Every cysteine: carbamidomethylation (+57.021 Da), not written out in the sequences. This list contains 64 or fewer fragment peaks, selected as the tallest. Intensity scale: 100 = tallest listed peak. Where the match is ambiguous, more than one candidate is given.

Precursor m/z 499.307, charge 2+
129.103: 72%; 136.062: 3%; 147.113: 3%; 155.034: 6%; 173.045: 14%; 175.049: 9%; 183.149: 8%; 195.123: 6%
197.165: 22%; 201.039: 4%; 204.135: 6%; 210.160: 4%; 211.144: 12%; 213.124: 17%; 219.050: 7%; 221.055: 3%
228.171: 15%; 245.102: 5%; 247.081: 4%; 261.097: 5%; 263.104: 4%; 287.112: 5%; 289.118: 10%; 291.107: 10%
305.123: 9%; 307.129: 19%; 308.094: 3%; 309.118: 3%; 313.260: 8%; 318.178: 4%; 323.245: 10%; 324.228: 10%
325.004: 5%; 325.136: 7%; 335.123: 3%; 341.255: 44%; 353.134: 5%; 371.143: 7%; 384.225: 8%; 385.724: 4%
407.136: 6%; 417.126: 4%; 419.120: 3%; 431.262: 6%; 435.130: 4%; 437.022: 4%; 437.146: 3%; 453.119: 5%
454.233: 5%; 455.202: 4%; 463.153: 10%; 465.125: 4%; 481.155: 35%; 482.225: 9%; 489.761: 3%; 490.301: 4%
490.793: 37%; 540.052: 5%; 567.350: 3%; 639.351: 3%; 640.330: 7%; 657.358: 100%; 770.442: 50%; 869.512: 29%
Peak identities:
| m/z | ion |
|---|---|
| 129.103 | y_1-H2O |
| 147.113 | y_1 |
| 204.135 | y_2 |
| 210.160 | b_2-H2O |
| 211.144 | b_2-NH3 |
| 228.171 | b_2 |
| 313.260 | a_3 |
| 318.178 | y_3 |
| 323.245 | b_3-H2O |
| 324.228 | b_3-NH3 |
| 341.255 | b_3 |
| 385.724 | y_7++ |
| 431.262 | y_4 |
| 454.233 | internal-PELN |
| 490.301 | p-H2O++ |
| 490.793 | p-NH3++ |
| 567.350 | b_5 |
| 639.351 | y_6-H2O |
| 640.330 | y_6-NH3 |
| 657.358 | y_6 |
| 770.442 | y_7 |
| 869.512 | y_8 |
Possible peptides:
  KVIPELNGK 99%
PTMs: none
Formula: C45H80N12O13
Organism: Homo sapiens

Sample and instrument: Species sampled: Homo sapiens. The sample: strain: A375; material: melanoma cells; genotype: wild type; extract: MHC class I immunopeptides (mild acid elution); method: Orbitrap Astral, data dependent acquisition. The peptides under study were measured in the absence of a protease digestion step. The data were collected using HCD fragmentation.